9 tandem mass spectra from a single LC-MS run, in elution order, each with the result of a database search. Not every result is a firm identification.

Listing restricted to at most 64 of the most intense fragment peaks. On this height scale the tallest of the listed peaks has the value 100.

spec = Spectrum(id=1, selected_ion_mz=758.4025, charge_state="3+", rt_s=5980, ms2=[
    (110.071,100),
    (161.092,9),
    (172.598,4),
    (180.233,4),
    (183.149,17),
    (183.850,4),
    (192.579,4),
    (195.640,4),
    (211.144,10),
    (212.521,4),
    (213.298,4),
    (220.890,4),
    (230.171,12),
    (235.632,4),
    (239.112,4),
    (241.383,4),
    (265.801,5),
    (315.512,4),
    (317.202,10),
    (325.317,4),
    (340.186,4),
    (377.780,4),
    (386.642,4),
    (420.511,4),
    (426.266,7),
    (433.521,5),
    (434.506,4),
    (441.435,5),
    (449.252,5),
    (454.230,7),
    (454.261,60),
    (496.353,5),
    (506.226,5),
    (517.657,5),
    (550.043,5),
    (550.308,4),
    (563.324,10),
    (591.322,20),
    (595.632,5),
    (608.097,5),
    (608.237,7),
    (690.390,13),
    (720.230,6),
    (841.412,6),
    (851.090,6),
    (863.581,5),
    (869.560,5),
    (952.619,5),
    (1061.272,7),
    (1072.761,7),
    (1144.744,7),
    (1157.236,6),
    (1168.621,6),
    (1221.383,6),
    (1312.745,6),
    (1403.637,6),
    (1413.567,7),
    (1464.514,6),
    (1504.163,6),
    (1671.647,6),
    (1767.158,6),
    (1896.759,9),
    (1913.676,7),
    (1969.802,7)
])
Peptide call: [TMT6plex]-SHHVAFSAELTHPIENIAA
ID confidence: 0.50
Next best: other (confidence 0.50)
Neutral mass: 2272.186 Da
Ions assigned:
161.092 y2
317.202 b1
454.261 b2
591.322 b3
690.390 b4
426.266 a2
563.324 a3
183.149 internal PI-CO
211.144 internal PI
239.112 internal TH
340.186 internal PIE
449.252 internal LTHP
454.230 internal PIEN
110.071 H immonium
230.171 tag ion

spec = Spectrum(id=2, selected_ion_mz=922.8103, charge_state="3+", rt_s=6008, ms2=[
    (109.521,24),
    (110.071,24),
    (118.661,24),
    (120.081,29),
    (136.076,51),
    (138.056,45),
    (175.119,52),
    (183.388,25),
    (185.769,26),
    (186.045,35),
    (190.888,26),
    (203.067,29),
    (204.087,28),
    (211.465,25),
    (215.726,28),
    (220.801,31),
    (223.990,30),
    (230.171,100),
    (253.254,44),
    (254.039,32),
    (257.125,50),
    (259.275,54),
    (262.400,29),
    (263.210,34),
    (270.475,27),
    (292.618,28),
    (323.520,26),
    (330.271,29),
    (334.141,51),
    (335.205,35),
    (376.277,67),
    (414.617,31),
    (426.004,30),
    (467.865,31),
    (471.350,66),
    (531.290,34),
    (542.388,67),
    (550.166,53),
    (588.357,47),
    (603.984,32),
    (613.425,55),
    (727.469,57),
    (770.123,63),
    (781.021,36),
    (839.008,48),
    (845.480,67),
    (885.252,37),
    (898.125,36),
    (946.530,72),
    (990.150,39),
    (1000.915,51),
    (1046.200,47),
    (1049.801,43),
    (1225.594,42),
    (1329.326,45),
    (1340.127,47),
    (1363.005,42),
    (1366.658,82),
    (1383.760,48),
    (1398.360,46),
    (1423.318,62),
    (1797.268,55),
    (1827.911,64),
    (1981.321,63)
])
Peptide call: K[TMT6plex]IAANAVDSDSVSDSMTGTSNVIVR
ID confidence: 0.85
Next best: other (confidence 0.15)
PTMs: a TMT 6/10/11-plex tag on K1
Formula: C111[13C]4H197N32[15N]O43S
Explained intensity: 26%
Protein: C1q domain-containing protein (MGAL_10B067932, A0A8B6FZW1)
Neutral mass: 2765.409 Da
Ions assigned:
175.119 y1
845.480 y8
946.530 y9
1366.658 y13
471.350 b2
542.388 b3
613.425 b4
727.469 b5
335.205 y6-H2O++
330.271 a1
257.125 internal AAN
230.171 tag ion

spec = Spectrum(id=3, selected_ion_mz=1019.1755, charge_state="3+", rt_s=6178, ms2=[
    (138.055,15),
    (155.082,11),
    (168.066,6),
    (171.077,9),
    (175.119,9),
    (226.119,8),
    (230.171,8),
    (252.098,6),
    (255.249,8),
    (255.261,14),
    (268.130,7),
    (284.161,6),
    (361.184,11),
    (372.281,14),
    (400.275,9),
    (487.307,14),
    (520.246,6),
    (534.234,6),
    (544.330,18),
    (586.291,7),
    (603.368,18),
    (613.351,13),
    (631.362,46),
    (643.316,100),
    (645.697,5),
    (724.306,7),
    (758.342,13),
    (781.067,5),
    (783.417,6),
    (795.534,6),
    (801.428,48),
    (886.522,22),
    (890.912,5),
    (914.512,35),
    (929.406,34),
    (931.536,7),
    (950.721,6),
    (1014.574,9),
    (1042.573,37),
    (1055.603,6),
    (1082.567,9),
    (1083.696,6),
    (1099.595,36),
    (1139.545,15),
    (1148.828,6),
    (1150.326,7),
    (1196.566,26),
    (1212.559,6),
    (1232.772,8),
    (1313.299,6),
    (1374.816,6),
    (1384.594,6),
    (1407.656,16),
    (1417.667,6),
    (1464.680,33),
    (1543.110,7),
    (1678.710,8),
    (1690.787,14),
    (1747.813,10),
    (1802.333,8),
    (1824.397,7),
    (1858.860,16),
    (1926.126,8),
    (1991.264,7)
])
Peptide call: [TMT6plex]-GISGSP[Oxidation]GLQGPP[Oxidation]GPQGPNGPLGNDGPQGER
ID confidence: 0.65
Next best: other (confidence 0.35)
Neutral mass: 3054.505 Da
Ions assigned:
175.119 y1
361.184 y3
586.291 y5
643.316 y6
758.342 y7
929.406 y9
1139.545 y11
1196.566 y12
1407.656 y14
1464.680 y15
400.275 b2
487.307 b3
544.330 b4
631.362 b5
801.428 b7
914.512 b8
1042.573 b9
1099.595 b10
613.351 b5-H2O
783.417 b7-H2O
1082.567 b10-NH3
372.281 a2
603.368 a5
886.522 a8
1014.574 a9
155.082 internal GP
171.077 internal P[Oxidation]G
226.119 internal PQ
268.130 internal GPP[Oxidation]
284.161 internal P[Oxidation]GL
230.171 tag ion

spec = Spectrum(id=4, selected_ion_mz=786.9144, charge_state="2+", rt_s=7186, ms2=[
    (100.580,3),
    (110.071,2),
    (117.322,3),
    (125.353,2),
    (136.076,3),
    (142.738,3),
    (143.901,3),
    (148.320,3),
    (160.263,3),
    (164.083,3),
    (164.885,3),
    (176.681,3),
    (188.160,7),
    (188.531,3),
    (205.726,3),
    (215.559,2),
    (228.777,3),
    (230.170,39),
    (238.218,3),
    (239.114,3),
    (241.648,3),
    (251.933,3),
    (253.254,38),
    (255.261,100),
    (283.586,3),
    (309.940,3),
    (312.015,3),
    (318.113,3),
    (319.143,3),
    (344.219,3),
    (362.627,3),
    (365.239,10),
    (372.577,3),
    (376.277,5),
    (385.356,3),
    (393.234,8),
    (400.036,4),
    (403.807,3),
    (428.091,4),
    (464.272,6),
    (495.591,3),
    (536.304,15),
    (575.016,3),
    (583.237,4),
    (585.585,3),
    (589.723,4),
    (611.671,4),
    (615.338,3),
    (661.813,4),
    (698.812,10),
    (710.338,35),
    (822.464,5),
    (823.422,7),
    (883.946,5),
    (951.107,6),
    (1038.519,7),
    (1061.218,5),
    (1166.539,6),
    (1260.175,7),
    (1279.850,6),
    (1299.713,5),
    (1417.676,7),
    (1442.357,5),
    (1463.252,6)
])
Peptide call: [TMT6plex]-YAMDIVDC[Carbamidomethyl]K[TMT6plex]
ID confidence: 0.99
PTMs: a TMT 6/10/11-plex tag on the N-terminus, carbamidomethylation on C8 and a TMT 6/10/11-plex tag on K9
Formula: C63[13C]8H115N13[15N]2O20S2
Explained intensity: 27%
Neutral mass: 1571.814 Da
Ions assigned:
376.277 y1
536.304 y2
393.234 b1
464.272 b2
710.338 b4
823.422 b5
365.239 a1
136.076 Y immonium
230.170 tag ion

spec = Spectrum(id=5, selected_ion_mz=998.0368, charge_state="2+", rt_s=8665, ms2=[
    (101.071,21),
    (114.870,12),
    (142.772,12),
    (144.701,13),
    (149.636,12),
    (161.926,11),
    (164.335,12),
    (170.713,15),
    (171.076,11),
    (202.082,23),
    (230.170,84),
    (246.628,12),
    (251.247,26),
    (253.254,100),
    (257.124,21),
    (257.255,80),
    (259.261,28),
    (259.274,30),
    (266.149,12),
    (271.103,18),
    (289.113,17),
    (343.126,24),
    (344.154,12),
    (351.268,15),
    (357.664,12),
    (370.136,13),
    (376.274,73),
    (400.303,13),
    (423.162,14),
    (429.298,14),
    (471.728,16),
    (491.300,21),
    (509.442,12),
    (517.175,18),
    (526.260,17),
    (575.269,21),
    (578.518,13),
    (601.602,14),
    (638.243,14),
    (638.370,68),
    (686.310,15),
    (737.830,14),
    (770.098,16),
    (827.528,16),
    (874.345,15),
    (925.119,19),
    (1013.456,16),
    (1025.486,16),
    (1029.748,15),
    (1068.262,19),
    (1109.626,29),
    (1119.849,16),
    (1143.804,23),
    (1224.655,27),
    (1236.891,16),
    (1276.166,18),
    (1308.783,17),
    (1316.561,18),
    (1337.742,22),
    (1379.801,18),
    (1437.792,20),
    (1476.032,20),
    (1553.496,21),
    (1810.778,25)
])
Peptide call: AGQSNSIIDGSTLIFDK[TMT6plex]
ID confidence: 0.99
PTMs: a TMT 6/10/11-plex tag on K17
Formula: C84[13C]4H144N21[15N]O30
Explained intensity: 30%
Neutral mass: 1994.059 Da
Ions assigned:
376.274 y1
491.300 y2
638.370 y3
1109.626 y8
1224.655 y9
1337.742 y10
257.124 b3
344.154 b4
1013.456 b11-NH3
101.071 a2
271.103 internal SNS-H2O
289.113 internal SNS
230.170 tag ion

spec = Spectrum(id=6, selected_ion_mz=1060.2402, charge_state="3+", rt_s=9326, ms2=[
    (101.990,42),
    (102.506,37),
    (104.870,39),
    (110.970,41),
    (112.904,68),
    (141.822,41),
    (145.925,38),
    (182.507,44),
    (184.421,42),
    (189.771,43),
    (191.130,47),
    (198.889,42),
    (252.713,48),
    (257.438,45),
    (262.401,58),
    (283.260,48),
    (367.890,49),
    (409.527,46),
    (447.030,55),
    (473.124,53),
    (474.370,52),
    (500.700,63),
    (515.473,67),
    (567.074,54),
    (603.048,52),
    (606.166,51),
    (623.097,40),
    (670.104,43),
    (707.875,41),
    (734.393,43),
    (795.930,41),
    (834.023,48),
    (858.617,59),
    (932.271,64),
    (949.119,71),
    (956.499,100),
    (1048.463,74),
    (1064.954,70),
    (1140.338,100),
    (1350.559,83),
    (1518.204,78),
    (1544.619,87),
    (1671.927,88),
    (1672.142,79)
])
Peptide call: [TMT6plex]-TYAQNGLILYMGK[TMT6plex]NRDFVSLEMR at M+1
ID confidence: 0.55
Next best: other (confidence 0.45)
Neutral mass: 3177.699 Da (M+1 peak)
Ions assigned:
734.393 y6

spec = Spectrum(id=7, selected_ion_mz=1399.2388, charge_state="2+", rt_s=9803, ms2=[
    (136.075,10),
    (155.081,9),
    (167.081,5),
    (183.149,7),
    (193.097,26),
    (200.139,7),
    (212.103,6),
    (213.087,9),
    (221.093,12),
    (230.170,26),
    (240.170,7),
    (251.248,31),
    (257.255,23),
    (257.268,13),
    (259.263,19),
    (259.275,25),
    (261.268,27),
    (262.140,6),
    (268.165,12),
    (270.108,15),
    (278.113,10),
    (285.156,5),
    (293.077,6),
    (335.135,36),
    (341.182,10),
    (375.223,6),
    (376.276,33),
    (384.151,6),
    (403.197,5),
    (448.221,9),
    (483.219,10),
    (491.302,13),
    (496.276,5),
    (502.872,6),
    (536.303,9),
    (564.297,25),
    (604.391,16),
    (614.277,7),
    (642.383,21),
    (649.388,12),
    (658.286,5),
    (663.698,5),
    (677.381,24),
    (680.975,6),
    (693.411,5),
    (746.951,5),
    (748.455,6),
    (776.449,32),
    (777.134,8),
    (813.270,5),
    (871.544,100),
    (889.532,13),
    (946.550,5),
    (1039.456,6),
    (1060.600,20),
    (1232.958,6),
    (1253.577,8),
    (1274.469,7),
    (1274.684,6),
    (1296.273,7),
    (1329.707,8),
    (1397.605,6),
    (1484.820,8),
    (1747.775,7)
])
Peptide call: GYNIVLGNPDGVNPLSGGSDPGILDK[TMT6plex]
ID confidence: 0.90
PTMs: a TMT 6/10/11-plex tag on K26
Formula: C120[13C]4H198N31[15N]O41
Explained intensity: 41%
Protein: MACPF domain-containing protein (MGAL_10B031320, A0A8B6CM93)
Neutral mass: 2796.463 Da
Ions assigned:
376.276 y1
491.302 y2
604.391 y3
871.544 y6
1274.684 y11
1484.820 y13
221.093 b2
335.135 b3
448.221 b4
193.097 a2
268.165 internal PGI
270.108 internal PDG
285.156 internal LGN
384.151 internal GNPD
483.219 internal PDGVN
496.276 internal PGILD
136.075 Y immonium
230.170 tag ion

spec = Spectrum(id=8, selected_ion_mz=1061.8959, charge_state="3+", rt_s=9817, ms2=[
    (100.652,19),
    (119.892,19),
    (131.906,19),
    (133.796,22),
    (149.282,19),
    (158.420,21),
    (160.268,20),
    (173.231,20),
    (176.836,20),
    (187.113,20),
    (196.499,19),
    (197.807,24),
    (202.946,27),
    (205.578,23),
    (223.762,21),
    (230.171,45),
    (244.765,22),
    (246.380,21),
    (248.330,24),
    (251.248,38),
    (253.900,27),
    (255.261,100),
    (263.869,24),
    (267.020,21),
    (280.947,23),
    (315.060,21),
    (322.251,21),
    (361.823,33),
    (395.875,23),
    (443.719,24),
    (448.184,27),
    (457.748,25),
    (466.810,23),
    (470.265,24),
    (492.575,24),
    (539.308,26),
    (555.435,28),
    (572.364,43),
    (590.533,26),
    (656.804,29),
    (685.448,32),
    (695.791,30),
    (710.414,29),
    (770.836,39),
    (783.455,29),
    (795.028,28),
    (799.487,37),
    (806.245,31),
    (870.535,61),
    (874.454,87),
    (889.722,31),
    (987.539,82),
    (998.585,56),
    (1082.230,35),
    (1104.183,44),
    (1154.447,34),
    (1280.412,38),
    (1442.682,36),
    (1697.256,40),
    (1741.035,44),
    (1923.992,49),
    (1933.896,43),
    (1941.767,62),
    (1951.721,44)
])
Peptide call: VK[TMT6plex]DLNAQVSNELNEIQGDLPFGNVGQR
ID confidence: 0.90
PTMs: a TMT 6/10/11-plex tag on K2
Formula: C134[13C]4H224N39[15N]O46
Explained intensity: 21%
Protein: Laminin, alpha 3/5 (MGAL_10B077704, A0A8B6G9Q8)
Neutral mass: 3182.666 Da
Ions assigned:
874.454 y8
987.539 y9
572.364 b3
685.448 b4
799.487 b5
870.535 b6
998.585 b7
230.171 tag ion

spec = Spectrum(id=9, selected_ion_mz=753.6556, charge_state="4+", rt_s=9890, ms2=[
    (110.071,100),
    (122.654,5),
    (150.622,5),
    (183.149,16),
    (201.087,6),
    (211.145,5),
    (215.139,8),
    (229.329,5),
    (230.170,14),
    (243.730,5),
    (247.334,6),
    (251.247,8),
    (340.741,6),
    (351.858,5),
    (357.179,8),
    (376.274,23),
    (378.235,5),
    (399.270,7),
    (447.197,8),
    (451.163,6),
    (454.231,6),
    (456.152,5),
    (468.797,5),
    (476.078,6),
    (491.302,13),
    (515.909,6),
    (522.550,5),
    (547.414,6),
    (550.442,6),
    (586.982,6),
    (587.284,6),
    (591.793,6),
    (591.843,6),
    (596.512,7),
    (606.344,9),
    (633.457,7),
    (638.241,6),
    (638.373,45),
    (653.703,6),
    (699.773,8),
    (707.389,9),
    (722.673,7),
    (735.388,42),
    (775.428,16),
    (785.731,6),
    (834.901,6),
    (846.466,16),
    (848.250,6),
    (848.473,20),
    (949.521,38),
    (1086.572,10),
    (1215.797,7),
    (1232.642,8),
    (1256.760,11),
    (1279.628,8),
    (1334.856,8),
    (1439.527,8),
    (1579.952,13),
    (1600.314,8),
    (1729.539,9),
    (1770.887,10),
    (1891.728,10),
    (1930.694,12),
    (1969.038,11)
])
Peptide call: [TMT6plex]-AFSAELTHPIENIAAEEIAHFDK[TMT6plex]
ID confidence: 0.90
PTMs: a TMT 6/10/11-plex tag on the N-terminus and a TMT 6/10/11-plex tag on K23
Formula: C131[13C]8H213N31[15N]2O41
Explained intensity: 56%
Neutral mass: 3010.593 Da
Ions assigned:
376.274 y1
491.302 y2
638.373 y3
775.428 y4
846.466 y5
606.344 b4
735.388 b5
848.473 b6
949.521 b7
1086.572 b8
707.389 a5
183.149 internal PI-CO
201.087 internal AE
211.145 internal PI
215.139 internal LT
357.179 internal IEN
454.231 internal PIEN
110.071 H immonium
230.170 tag ion

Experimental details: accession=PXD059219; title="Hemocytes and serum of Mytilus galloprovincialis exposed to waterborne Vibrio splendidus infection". Source organism: Mytilus galloprovincialis. The protease here was trypsin. The experiment used LTQ Orbitrap Elite as its mass spectrometer.